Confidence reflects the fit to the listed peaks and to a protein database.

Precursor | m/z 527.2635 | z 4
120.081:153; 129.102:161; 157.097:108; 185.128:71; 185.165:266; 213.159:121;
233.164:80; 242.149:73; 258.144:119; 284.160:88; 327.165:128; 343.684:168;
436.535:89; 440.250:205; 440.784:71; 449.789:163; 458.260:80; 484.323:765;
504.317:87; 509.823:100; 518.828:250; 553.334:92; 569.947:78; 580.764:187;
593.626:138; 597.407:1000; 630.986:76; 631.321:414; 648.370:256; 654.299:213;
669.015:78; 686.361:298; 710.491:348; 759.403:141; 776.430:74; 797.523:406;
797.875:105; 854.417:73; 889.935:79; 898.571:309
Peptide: HFSNHATHVEFLPVEWR
Confidence: 0.60
Precursor neutral mass: 2105.025 Da
Fragment matches:
imm(F)	120.081
y5^2	343.684
b11^3	436.535
b10^2	580.764
b11^2	654.299
y5	686.361

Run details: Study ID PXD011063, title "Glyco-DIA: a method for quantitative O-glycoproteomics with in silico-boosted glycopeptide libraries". Species: Homo sapiens. Sample details: material: cells; extract: tryptic digest, VVA lectin enrichment (Tn glycopeptides). Digest: trypsin. Acquisition details: instrument Orbitrap Fusion, fragmentation HCD.